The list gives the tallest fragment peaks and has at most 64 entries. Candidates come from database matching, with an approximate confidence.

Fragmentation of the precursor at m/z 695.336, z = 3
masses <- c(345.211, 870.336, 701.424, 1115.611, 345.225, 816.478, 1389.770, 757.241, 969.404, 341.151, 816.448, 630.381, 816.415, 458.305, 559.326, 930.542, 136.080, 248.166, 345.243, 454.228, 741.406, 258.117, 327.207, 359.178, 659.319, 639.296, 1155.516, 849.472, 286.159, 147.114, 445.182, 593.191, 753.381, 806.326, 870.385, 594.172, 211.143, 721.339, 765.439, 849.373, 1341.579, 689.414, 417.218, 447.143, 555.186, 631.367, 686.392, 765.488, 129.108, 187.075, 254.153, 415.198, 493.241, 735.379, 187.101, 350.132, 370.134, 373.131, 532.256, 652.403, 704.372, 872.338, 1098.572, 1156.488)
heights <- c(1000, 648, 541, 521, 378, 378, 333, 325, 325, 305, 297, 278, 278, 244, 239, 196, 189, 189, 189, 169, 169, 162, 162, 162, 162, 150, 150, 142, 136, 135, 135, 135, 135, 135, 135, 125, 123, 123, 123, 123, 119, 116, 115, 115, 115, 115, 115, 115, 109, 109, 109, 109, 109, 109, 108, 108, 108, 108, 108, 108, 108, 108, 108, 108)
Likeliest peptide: AMM(ox)DEYLVGEIDAATIPTK (0.65); or AM(ox)MDEYLVGEIDAATIPTK (0.30)
Precursor neutral mass: 2082.986 Da
Assigned peaks (first sequence): 147.114 y1 | 187.075 GE internal | 211.143 IP internal | 248.166 y2 | 327.207 y3-H2O | 345.211 y3 | 350.132 b3 | 447.143 b4-H2O | 458.305 y4 | 559.326 y5 | 594.172 b5 | 630.381 y6 | 701.424 y7 | 757.241 b6 | 816.448 y8 | 870.336 b7 | 969.404 b8 | 1098.572 y11-NH3 | 1115.611 y11 | 1155.516 b10

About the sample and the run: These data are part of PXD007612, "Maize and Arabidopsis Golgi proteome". Organisms in this study: Arabidopsis thaliana and Zea mays. The proteins underwent trypsin digestion. Instrument: TripleTOF 5600.